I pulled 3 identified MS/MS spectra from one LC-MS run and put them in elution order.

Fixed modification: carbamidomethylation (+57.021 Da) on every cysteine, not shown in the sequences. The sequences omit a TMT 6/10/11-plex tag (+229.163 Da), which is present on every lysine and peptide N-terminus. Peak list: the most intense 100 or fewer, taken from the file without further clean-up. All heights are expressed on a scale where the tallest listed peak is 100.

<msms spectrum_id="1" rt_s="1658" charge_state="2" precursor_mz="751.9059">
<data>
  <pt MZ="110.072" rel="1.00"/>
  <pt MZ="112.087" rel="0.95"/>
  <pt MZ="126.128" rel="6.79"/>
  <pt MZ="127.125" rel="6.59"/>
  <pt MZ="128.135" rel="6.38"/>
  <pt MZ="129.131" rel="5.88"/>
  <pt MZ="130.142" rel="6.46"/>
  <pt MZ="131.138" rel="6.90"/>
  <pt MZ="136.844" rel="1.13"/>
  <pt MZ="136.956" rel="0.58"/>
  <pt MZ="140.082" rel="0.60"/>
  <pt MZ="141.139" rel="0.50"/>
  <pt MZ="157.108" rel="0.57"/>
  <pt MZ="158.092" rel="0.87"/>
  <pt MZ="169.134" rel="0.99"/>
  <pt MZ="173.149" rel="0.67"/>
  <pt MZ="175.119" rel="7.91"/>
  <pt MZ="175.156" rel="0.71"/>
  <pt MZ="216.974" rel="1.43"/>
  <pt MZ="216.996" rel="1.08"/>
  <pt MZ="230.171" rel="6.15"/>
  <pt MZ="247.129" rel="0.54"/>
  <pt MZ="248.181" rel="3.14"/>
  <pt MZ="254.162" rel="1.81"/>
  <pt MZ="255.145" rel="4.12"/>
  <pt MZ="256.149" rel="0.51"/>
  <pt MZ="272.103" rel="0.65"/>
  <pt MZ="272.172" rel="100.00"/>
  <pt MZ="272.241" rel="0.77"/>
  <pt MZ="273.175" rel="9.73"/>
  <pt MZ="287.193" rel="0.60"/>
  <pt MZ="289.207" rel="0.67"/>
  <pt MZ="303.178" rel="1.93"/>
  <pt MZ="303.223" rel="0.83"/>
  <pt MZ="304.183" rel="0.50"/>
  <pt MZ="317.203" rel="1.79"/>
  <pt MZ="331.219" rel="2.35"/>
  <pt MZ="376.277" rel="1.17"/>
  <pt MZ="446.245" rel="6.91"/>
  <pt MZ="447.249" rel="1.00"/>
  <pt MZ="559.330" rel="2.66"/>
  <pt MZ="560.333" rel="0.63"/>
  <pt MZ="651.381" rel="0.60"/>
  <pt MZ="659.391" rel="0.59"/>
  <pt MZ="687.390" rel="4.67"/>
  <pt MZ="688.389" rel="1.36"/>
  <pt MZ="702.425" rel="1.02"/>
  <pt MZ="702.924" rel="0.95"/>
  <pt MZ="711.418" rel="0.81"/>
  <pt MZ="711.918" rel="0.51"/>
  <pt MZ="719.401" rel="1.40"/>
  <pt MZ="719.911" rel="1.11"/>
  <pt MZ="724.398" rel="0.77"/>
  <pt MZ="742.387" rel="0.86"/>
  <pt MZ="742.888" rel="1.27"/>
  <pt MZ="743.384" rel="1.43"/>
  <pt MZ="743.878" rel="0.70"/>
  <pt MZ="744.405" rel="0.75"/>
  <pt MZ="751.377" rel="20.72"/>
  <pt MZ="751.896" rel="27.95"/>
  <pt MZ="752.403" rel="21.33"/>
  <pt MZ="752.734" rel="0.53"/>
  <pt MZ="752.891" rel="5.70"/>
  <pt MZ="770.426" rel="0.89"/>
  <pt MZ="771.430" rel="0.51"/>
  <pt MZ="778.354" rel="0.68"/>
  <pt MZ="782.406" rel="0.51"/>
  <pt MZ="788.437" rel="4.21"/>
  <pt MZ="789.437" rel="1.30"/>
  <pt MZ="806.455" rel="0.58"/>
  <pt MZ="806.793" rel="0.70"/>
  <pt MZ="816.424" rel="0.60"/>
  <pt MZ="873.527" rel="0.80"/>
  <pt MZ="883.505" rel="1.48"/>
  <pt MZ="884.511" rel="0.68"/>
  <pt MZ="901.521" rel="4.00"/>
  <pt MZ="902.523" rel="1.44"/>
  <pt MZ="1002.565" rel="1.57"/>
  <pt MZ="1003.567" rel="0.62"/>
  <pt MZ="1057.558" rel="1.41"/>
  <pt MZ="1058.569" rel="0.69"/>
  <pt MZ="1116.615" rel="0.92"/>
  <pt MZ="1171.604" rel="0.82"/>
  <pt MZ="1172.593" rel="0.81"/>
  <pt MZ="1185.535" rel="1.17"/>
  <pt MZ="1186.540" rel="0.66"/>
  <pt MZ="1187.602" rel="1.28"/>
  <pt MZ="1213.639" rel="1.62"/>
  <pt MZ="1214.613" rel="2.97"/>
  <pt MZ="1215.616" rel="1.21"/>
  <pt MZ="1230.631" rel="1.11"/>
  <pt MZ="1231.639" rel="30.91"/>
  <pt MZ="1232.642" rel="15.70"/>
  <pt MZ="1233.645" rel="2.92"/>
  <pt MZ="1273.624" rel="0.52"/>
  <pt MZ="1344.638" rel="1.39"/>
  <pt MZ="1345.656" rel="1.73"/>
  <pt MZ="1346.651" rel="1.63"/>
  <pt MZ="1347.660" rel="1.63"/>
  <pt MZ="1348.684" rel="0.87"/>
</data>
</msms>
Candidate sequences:
- TDLQTITNDPR - 99%
Fragment matches:
y1 175.119
y2 272.172
y7 816.424
y9 1057.558
y10 1172.593
b1 331.219
b2 446.245
b3 559.330
b4 687.390
b5 788.437
b6 901.521
b7 1002.565
b8 1116.615
b9 1231.639
y1-H2O 157.108
y1-NH3 158.092
y2-H2O 254.162
y2-NH3 255.145
b5-H2O 770.426
b6-H2O 883.505
b9-H2O 1213.639
b9-NH3 1214.613
a1 303.223
a4 659.391
a6 873.527
imm(R-NH3) 112.087
whole tag 230.171
reporter ion 126.128
reporter ion 127.125
reporter ion 128.135
reporter ion 129.131
reporter ion 130.142
reporter ion 131.138
y2-NH3 M+1 256.149
y2 M+1 273.175
b2 M+1 447.249
b3 M+1 560.333
b4 M+1 688.389
b5-H2O M+1 771.430
b5 M+1 789.437
b6-H2O M+1 884.511
b6 M+1 902.523
b7 M+1 1003.567
y9 M+1 1058.569
b9-NH3 M+1 1215.616
b9 M+1 1232.642
b9 M+2 1233.645

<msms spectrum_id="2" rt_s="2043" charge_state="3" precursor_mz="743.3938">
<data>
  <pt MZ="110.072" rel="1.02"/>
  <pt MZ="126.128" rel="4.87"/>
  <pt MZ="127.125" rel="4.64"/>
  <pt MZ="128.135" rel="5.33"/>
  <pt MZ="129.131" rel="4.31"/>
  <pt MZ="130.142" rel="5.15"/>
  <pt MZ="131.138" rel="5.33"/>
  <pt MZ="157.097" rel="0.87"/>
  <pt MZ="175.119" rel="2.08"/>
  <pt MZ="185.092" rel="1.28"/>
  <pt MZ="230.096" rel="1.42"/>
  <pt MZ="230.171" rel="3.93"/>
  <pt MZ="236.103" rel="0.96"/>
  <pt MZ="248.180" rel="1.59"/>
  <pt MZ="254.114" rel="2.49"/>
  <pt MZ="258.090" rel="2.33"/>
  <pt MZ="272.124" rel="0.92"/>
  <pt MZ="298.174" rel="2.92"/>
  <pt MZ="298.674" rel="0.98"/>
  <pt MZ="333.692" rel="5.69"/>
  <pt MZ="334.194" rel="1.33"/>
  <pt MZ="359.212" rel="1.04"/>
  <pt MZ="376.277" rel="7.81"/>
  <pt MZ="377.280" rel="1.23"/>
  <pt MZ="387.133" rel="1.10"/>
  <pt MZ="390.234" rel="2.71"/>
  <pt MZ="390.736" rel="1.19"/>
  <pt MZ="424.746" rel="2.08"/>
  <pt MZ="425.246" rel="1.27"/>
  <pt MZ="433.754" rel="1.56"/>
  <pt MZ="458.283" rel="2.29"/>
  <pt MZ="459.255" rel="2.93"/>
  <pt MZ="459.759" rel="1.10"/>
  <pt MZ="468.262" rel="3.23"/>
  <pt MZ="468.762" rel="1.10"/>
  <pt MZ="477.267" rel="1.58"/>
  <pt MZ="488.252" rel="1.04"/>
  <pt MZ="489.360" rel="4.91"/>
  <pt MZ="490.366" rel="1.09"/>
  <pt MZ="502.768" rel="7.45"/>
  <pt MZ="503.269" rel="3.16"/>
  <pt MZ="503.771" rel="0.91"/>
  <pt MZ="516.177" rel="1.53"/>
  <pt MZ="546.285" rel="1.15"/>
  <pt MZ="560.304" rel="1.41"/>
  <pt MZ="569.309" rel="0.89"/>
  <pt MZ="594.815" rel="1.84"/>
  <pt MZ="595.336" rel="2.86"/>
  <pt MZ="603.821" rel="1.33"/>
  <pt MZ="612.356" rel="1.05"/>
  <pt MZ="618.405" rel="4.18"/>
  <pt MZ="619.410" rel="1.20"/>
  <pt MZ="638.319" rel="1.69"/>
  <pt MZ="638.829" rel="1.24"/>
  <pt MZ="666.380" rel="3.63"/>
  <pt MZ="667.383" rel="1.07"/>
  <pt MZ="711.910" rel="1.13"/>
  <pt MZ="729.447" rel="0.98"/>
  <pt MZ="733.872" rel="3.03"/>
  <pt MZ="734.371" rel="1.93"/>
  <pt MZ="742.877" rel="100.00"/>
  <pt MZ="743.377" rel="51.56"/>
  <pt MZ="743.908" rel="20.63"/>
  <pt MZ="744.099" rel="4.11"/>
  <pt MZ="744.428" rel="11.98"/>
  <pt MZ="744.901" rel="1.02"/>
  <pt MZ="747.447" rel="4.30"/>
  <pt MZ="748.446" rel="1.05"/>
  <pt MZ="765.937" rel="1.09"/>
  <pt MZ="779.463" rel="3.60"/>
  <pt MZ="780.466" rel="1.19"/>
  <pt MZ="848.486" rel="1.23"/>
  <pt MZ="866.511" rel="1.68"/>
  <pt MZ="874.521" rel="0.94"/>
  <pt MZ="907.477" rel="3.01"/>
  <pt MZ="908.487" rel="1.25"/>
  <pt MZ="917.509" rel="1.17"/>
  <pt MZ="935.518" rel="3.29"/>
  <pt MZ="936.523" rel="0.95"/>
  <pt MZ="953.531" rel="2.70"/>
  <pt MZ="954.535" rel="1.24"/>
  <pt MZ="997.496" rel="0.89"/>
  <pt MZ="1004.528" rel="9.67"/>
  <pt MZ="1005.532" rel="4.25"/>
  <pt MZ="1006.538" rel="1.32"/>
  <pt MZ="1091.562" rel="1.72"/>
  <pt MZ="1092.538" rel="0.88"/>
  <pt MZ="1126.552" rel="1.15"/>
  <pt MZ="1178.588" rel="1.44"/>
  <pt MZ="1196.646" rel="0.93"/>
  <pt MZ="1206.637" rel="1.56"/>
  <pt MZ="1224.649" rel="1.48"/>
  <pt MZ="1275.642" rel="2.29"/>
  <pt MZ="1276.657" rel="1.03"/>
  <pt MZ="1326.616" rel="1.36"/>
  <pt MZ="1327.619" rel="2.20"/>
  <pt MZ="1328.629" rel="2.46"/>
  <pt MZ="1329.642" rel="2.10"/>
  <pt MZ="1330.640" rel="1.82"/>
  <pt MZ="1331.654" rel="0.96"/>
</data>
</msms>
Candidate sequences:
- LDHALSSPSSPCEEIK - 99%
Fragment matches:
y1 376.277
y2 489.360
y3 618.405
y4 747.447
y5 907.477
y6 1004.528
y6^2 502.768
y7 1091.562
y7^2 546.285
y8 1178.588
y9 1275.642
b2 458.283
b3 595.336
b3^2 298.174
b4 666.380
b4^2 333.692
b5 779.463
b5^2 390.234
b6^2 433.754
b7 953.531
b7^2 477.267
b9^2 569.309
b10 1224.649
b6-H2O 848.486
b6-H2O^2 424.746
b7-H2O 935.518
b7-H2O^2 468.262
b9-H2O^2 560.304
b10-H2O 1206.637
b10-H2O^2 603.821
a10 1196.646
internal SP-CO 157.097
internal SP 185.092
internal PC-CO 230.096
internal SSP-H2O 254.114
internal PC 258.090
internal SSP 272.124
internal PCE 387.133
internal PCEE 516.177
imm(H) 110.072
whole tag 230.171
reporter ion 126.128
reporter ion 127.125
reporter ion 128.135
reporter ion 129.131
reporter ion 130.142
reporter ion 131.138
b3^2 M+1 298.674
b4^2 M+1 334.194
y1 M+1 377.280
b5^2 M+1 390.736
b6-H2O^2 M+1 425.246
b7-H2O^2 M+1 468.762
y2 M+1 490.366
y6^2 M+1 503.269
y6^2 M+2 503.771
y3 M+1 619.410
b4 M+1 667.383
y4 M+1 748.446
b5 M+1 780.466
y5 M+1 908.487
b7-H2O M+1 936.523
b7 M+1 954.535
y6 M+1 1005.532
y6 M+2 1006.538

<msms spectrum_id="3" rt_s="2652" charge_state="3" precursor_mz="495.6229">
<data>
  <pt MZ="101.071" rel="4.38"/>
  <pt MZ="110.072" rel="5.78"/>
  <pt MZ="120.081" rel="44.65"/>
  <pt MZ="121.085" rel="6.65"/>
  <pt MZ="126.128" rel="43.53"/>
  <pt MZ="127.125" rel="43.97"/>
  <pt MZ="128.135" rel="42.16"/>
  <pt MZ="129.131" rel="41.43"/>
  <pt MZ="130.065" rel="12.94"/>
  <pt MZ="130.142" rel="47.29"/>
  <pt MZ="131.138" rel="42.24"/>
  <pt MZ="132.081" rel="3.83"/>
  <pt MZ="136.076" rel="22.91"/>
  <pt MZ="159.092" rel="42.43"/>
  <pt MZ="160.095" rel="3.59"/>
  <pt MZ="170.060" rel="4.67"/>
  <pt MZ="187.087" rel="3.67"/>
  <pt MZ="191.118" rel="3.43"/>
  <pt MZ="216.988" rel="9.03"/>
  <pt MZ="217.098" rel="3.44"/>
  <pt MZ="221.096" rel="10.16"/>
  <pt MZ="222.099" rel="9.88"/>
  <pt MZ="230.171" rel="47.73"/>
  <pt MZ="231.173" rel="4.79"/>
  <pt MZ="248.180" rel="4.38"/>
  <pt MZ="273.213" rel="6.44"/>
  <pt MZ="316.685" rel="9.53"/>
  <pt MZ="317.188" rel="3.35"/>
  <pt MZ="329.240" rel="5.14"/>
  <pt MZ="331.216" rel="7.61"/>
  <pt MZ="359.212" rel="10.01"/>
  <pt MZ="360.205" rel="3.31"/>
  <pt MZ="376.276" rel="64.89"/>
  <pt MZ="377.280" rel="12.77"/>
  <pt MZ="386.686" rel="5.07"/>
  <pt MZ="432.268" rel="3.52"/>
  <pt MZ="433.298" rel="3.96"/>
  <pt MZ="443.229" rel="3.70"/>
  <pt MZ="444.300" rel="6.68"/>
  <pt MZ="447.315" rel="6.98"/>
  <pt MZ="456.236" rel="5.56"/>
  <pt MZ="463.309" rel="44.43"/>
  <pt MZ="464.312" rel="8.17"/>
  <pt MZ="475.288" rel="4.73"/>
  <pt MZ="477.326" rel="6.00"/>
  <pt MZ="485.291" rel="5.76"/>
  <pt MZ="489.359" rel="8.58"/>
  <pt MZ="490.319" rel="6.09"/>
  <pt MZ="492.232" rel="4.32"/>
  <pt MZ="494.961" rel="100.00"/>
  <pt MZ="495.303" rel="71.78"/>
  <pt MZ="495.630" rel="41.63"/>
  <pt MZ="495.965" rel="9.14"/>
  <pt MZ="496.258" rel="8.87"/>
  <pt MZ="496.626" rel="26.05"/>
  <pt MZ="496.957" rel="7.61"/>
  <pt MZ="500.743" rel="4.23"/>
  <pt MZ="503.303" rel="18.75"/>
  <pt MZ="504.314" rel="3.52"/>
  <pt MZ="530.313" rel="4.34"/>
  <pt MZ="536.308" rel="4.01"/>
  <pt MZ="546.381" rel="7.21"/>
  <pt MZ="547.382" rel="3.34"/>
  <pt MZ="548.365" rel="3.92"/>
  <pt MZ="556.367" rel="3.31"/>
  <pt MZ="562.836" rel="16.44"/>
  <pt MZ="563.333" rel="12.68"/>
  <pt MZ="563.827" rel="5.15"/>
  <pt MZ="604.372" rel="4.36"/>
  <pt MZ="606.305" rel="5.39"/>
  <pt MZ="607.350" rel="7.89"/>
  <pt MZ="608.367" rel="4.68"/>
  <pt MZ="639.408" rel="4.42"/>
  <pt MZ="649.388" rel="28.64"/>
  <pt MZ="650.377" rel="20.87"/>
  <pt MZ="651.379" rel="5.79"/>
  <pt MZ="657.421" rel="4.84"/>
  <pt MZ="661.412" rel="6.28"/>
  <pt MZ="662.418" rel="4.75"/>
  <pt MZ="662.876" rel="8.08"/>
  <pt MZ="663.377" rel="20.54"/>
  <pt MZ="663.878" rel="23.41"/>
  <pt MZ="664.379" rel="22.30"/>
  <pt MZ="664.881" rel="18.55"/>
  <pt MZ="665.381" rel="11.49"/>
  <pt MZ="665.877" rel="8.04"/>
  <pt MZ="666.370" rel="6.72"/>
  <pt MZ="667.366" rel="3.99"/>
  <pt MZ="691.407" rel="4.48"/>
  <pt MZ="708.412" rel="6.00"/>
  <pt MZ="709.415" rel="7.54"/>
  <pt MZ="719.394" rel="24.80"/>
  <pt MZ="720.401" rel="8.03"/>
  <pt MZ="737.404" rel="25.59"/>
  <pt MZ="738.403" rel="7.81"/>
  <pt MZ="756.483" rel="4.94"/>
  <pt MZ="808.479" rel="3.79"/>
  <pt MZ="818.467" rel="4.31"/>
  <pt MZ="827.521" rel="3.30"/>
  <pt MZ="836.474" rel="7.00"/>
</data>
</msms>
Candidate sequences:
- TTAFSVWSK - 99%
Fragment matches:
y1 376.276
y2 463.309
y3 649.388
b1 331.216
b2 432.268
b3 503.303
b4 650.377
b5 737.404
b6 836.474
y3-NH3^2 316.685
b3-H2O 485.291
b5-H2O 719.394
b6-H2O 818.467
a5 709.415
a6 808.479
imm(F) 120.081
imm(W) 159.092
whole tag 230.171
reporter ion 126.128
reporter ion 127.125
reporter ion 128.135
reporter ion 129.131
reporter ion 130.142
reporter ion 131.138
imm(F) M+1 121.085
imm(W) M+1 160.095
whole tag M+1 231.173
y3-NH3^2 M+1 317.188
y1 M+1 377.280
y2 M+1 464.312
b4 M+1 651.379
b5-H2O M+1 720.401
b5 M+1 738.403

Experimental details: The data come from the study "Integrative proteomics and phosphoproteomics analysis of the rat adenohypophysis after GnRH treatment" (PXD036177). Source organism: Rattus norvegicus. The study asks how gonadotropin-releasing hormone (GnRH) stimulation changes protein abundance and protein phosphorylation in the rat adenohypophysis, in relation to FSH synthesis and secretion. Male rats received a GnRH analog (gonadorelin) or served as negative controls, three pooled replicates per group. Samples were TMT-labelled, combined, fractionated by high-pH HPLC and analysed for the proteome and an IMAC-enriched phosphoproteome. The sample: material: adenohypophysis; multiplexed conditions: negative control and GnRH (gonadorelin) treated. Cleavage enzyme: trypsin. Tandem mass spectra were obtained on Q Exactive HF by means of HCD fragmentation.